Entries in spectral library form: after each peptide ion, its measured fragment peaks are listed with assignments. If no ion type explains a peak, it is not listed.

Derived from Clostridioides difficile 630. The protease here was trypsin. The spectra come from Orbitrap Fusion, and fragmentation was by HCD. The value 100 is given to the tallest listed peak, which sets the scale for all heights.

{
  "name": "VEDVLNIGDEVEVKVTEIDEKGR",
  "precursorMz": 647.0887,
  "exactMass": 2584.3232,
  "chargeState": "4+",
  "peakList": [[173.055, 8, "internal GD"], [175.119, 6, "y1"], [185.165, 10, "internal VL-CO"], [187.108, 41, "internal DV-CO"], [200.139, 44, "internal LN-CO"], [201.123, 78, "a2"], [211.108, 12, "b2-H2O"], [213.161, 8, "internal VL"], [215.103, 32, "internal DV"], [217.083, 4, "internal ED-CO"], [227.066, 7, "internal ED-H2O"], [228.134, 52, "internal LN"], [228.171, 7, "internal VK"], [229.118, 61, "b2"], [232.140, 11, "y2"], [236.138, 8, "y4-H2O++"], [245.076, 31, "internal ED"], [302.098, 20, "internal GDE"], [326.134, 8, "b3-H2O"], [327.203, 4, "internal VLN"], [328.186, 13, "internal DVL"], [344.145, 98, "b3"], [355.159, 4, "internal DEK-H2O"], [358.160, 5, "internal EVE"], [359.198, 6, "y6++"], [360.235, 15, "y3"], [373.171, 4, "internal DEK"], [401.166, 14, "internal GDEV"], [442.231, 9, "internal DVLN"], [443.214, 15, "b4"], [457.230, 12, "internal EDVL"], [489.279, 30, "y4"], [528.302, 4, "a5"], [556.300, 6, "b5"], [587.827, 17, "y10++"], [601.641, 5, "y16+++"], [601.975, 10, "y16+++ M+1"], [604.304, 30, "y5"], [637.358, 20, "y11++"], [639.337, 6, "y17+++"], [670.340, 6, "b6"], [692.878, 9, "y12-H2O++"], [701.882, 22, "y12++"], [717.388, 25, "y6"], [751.417, 21, "y13++"], [806.937, 9, "y14-H2O++"], [815.935, 20, "y14++"], [846.434, 24, "y7"], [873.450, 19, "y15++"], [892.949, 8, "y16-H2O++"], [893.451, 10, "y16-NH3++"], [901.960, 100, "y16++"], [947.480, 80, "y8"], [958.501, 29, "y17++"], [1007.018, 6, "y18-NH3++"], [1015.523, 28, "y18++"], [1046.547, 62, "y9"], [1063.557, 5, "y19-NH3++"], [1072.068, 7, "y19++"], [1072.561, 11, "y19++ M+1"], [1174.643, 50, "y10"], [1273.711, 23, "y11"], [1402.755, 16, "y12"]]
}
ID confidence: high

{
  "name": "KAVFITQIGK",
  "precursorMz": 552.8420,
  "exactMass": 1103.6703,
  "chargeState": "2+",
  "peakList": [[147.113, 23, "y1"], [171.112, 10, "internal AV"], [182.129, 18, "b2-H2O"], [183.113, 25, "b2-NH3"], [186.124, 15, "y2-H2O"], [187.144, 9, "internal IT-CO"], [197.127, 9, "internal IT-H2O"], [200.140, 36, "b2"], [204.134, 70, "y2"], [215.139, 8, "internal IT"], [219.149, 11, "internal VF-CO"], [230.113, 32, "internal TQ"], [242.148, 7, "internal QI"], [247.146, 13, "internal VF"], [261.160, 16, "internal FI"], [271.212, 12, "a3"], [281.198, 39, "b3-H2O"], [282.181, 16, "b3-NH3"], [299.207, 42, "b3"], [317.218, 55, "y3"], [318.181, 14, "internal AVF"], [325.187, 12, "internal ITQ-H2O"], [343.197, 28, "internal ITQ"], [360.227, 9, "internal VFI"], [428.254, 22, "y4-NH3"], [429.248, 16, "b4-NH3"], [431.265, 8, "internal AVFI"], [445.279, 18, "y4"], [446.274, 54, "b4"], [490.264, 22, "internal FITQ"], [546.323, 75, "y5"], [559.356, 43, "b5"], [642.376, 14, "y6-NH3"], [659.407, 47, "y6"], [770.447, 10, "b7-H2O"], [788.466, 31, "b7"], [806.477, 100, "y7"], [905.547, 71, "y8"], [976.583, 55, "y9"]]
}
ID confidence: high

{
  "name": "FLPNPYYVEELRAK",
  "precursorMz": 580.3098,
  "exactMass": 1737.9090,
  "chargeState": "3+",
  "peakList": [[184.108, 23, "internal PN-CO"], [212.103, 79, "internal PN"], [233.128, 22, "internal PY-CO"], [233.165, 100, "a2"], [261.124, 26, "internal PY"], [261.158, 16, "b2"], [364.205, 10, "y6-H2O++"], [424.187, 25, "internal PYY"], [487.337, 17, "y4"], [616.376, 30, "y5"], [634.339, 48, "y10++"], [739.878, 12, "y12++"], [745.423, 60, "y6"], [844.495, 52, "y7"], [1007.547, 65, "y8"], [1170.618, 15, "y9"], [1171.615, 21, "y9 M+1"], [1267.656, 76, "y10"]]
}
ID confidence: high